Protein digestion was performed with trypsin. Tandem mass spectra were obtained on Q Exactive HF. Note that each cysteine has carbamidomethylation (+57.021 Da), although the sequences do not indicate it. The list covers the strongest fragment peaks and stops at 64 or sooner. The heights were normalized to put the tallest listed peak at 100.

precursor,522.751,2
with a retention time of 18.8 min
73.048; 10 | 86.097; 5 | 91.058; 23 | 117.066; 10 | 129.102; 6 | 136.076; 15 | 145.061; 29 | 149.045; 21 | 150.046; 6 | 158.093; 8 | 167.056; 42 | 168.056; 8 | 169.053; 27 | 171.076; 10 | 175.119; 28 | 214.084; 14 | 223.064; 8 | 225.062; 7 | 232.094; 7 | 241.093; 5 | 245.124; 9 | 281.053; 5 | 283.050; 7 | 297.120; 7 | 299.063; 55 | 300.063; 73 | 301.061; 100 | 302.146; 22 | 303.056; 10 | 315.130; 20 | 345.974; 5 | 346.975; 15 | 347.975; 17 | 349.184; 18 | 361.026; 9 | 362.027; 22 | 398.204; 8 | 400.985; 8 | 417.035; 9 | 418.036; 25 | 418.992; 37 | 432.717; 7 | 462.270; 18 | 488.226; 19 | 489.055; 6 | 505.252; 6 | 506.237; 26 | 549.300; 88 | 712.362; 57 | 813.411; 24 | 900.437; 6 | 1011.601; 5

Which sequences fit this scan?
SGSTYSLSSR (99%)

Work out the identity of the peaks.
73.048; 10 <none> | 86.097; 5 <immonium L/I> | 91.058; 23 <none> | 117.066; 10 <a2> | 129.102; 6 <none> | 136.076; 15 <immonium Y> | 145.061; 29 <b2> | 149.045; 21 <none> | 150.046; 6 <none> | 158.093; 8 <y1-NH3> | 167.056; 42 <none> | 168.056; 8 <none> | 169.053; 27 <none> | 171.076; 10 <none> | 175.119; 28 <y1> | 214.084; 14 <b3-H2O> | 223.064; 8 <none> | 225.062; 7 <none> | 232.094; 7 <b3> | 241.093; 5 <none> | 245.124; 9 <y2-NH3> | 281.053; 5 <none> | 283.050; 7 <none> | 297.120; 7 <none> | 299.063; 55 <none> | 300.063; 73 <none> | 301.061; 100 <none> | 302.146; 22 <none> | 303.056; 10 <none> | 315.130; 20 <b4-H2O> | 345.974; 5 <none> | 346.975; 15 <none> | 347.975; 17 <none> | 349.184; 18 <y3> | 361.026; 9 <none> | 362.027; 22 <none> | 398.204; 8 <y7-H2O++> | 400.985; 8 <none> | 417.035; 9 <none> | 418.036; 25 <none> | 418.992; 37 <none> | 432.717; 7 <none> | 462.270; 18 <y4> | 488.226; 19 <none> | 489.055; 6 <none> | 505.252; 6 <none> | 506.237; 26 <none> | 549.300; 88 <y5> | 712.362; 57 <y6> | 813.411; 24 <y7> | 900.437; 6 <y8> | 1011.601; 5 <none>

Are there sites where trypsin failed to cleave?
Missed cleavages: none.

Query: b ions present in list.
b2 and b3.

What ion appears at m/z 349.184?
The peak at m/z 349.184 belongs to y3, i.e. the last 3 residues (SSR), charge 1+.